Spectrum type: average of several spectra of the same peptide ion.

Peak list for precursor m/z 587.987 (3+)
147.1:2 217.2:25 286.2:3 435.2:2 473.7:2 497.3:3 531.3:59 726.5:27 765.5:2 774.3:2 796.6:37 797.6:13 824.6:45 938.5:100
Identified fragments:
| m/z | ion |
|---|---|
| 938.5 | y8+ |
| 531.3 | y5+ |
| 824.6 | b8+ |
| 286.2 | y3-NH3+ |
Sequence: RALAEALVPFYPMAGR [90%]
Calculated monoisotopic mass: 1760.9396 Da

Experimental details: Sample source (organism): Zea mays. Ion dissociation was performed by HCD. Expect fragment mass errors of up to 0.5 m/z.